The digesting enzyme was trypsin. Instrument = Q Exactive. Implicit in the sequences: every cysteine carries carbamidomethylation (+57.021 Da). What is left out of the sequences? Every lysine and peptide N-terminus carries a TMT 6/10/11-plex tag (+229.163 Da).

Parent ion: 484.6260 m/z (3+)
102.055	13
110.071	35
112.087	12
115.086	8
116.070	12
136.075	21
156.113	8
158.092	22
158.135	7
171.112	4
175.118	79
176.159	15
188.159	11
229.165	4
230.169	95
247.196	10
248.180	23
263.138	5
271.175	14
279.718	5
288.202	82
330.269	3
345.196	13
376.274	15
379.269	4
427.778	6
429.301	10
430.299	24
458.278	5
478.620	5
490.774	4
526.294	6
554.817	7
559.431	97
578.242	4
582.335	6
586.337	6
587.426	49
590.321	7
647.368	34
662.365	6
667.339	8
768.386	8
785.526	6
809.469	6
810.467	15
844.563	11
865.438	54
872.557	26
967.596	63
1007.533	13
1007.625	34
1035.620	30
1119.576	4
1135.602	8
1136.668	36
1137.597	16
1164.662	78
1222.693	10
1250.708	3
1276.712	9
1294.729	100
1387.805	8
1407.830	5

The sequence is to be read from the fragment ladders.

A neutral mass of 1450.856 Da follows from the precursor at m/z 484.6260 with charge 3+.

The y ions, taken from the C-terminus, build up from water plus a proton (19.018):
y1 175.118: +156.100 = R
y2 288.202: +113.084 = L/I
y 667.339: +379.137 = a stretch that the mass alone does not identify
y 768.386: +101.047 = T
y 865.438: +97.052 = P
Last y -> MH+ (whole peptide): 586.43 = K(+229.16) with the terminal +229.16

b ions in order from the N-terminus, measured from a proton (1.007):
b1 587.426: +586.419 = K(+229.16) with the terminal +229.16
b3 785.526: +198.100 = a gap (could be P + T, in either order)
b4 872.557: +87.031 = S
b5 1035.620: +163.063 = Y
b6 1164.662: +129.042 = E
Gap from the last b ion to MH+ - H2O: 269.19 = a gap (could be L/I + R, in either order)

Spectrum assigned to KPTSYELR (calc. 1450.855 Da). The ladders do not distinguish L from I.

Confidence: 0.99
Annotated peaks: 102.055: imm E, 112.087: imm R-NH3, 136.075: imm Y, 158.092: y1-NH3, 175.118: y1, 230.169: tag ion, 271.175: y2-NH3, 288.202: y2, 427.778: b4-H2O++, 478.620: precursor-H2O+++, 559.431: a1, 578.242: int PTSYE, 587.426: b1, 667.339: y5, 768.386: y6, 785.526: b3, 844.563: a4, 865.438: y7, 872.557: b4, 1007.625: a5, 1035.620: b5, 1136.668: a6, 1164.662: b6